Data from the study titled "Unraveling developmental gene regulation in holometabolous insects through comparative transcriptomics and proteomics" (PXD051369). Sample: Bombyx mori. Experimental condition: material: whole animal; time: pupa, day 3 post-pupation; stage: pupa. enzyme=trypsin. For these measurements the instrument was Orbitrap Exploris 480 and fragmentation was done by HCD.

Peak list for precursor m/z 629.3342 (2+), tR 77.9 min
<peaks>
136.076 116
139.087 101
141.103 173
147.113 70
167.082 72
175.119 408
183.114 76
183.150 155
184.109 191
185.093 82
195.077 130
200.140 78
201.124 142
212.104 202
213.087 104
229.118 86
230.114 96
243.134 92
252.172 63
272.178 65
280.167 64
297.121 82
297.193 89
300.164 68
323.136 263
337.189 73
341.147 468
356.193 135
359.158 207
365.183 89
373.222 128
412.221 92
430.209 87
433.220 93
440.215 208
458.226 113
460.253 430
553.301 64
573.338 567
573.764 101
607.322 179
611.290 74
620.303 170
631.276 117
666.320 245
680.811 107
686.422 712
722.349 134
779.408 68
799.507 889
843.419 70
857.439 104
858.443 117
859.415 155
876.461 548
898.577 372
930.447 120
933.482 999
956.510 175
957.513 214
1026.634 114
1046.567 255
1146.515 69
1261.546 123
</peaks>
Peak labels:
175.119 → y1
666.320 → y6
779.408 → y7
876.461 → y8
933.482 → y9
1046.567 → y10
212.104 → b2
858.443 → y8-H2O
184.109 → a2
297.193 → a3
Suggested sequence: (cam)-GPIGPIGFTGER
Conf.: 0.60
Other contenders: none
Measured neutral mass: 1256.654 Da